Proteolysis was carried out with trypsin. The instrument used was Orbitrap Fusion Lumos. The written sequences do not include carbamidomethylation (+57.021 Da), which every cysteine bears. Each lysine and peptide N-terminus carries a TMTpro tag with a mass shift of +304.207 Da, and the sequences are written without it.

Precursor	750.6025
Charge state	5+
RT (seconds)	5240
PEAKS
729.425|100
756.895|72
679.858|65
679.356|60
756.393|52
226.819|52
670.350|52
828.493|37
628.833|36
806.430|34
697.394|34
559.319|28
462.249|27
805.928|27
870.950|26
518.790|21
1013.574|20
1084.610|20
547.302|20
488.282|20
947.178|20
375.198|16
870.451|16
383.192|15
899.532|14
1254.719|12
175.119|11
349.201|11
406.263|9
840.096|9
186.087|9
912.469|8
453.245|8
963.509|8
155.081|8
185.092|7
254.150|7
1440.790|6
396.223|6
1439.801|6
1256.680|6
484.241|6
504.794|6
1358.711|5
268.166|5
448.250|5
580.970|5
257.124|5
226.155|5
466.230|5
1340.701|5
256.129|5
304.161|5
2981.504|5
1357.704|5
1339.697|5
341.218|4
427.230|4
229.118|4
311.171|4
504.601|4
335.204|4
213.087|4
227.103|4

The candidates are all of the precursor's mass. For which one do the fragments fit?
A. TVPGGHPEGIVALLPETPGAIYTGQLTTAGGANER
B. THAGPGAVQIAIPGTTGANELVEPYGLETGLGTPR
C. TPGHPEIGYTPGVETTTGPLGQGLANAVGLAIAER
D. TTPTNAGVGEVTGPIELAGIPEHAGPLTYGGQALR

TPGHPEIGYTPGVETTTGPLGQGLANAVGLAIAER, labeled C.

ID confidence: 99%
Identified fragments: 175.12 y1; 304.16 y2; 375.20 y3; 488.28 y4; 559.32 y5; 729.43 y7; 828.49 y8; 899.53 y9; 1013.57 y10; 1084.61 y11; 1254.72 y13; 1439.80 y15; 406.26 b1; 697.39 b4; 349.20 b4^2+; 462.25 b6^2+; 518.79 b7^2+; 547.30 b8^2+; 628.83 b9^2+; 1357.70 b10; 679.36 b10^2+; 756.39 b12^2+; 805.93 b13^2+; 870.45 b14^2+; 453.25 b6-18^2+; 1339.70 b10-18; 670.35 b10-18^2+; 155.08 PG internal; 186.09 GQ internal; 227.10 PE internal; 229.12 VE internal; 254.15 PGV internal; 256.13 TPG internal; 257.12 ANA internal; 268.17 GPL internal; 341.22 AVGL internal; 383.19 PGVE internal; 396.22 PLGQ internal; 484.24 PGVET internal; 679.86 b10^2+ M+1; 756.90 b12^2+ M+1; 806.43 b13^2+ M+1; 870.95 b14^2+ M+1; 1340.70 b10-18 M+1; 1358.71 b10 M+1